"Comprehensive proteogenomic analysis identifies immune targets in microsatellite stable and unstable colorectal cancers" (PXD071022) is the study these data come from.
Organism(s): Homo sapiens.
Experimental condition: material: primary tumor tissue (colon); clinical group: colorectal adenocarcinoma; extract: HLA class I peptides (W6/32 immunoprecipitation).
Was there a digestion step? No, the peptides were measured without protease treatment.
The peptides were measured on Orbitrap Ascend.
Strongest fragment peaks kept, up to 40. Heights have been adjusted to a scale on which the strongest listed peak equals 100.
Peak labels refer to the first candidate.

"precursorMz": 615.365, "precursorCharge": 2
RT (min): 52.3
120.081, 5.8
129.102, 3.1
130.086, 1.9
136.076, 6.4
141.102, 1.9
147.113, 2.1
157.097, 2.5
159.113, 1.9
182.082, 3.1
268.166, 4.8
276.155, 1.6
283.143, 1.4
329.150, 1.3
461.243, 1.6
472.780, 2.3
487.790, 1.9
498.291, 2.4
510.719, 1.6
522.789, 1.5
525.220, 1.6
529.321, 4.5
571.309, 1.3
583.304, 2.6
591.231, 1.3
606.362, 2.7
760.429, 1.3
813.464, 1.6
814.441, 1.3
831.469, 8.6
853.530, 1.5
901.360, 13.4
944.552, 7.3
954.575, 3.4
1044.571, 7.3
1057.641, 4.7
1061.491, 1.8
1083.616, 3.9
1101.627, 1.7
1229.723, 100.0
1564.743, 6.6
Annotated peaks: y1 at 147.113, y2 at 276.155, y6 at 760.429, y7 at 831.469, y8 at 944.552, y8++ at 472.780, y9 at 1057.641, y9++ at 529.321, b8 at 853.530, b9 at 954.575, b10 at 1083.616, y1-H2O at 129.102, y1-NH3 at 130.086, y7-H2O at 813.464, y7-NH3 at 814.441, b3-H2O at 268.166, parent-H2O++ at 606.362, parent at 1229.723
Top candidate: ATLLANRLTEK (99%)
Mods: none | Calculated monoisotopic mass: 1228.7139 Da | Matched intensity: 69% | Protein's organism: Homo sapiens | Neutral mass: 1228.715 Da | Stretches of unproven order: A1-T2, N6-L8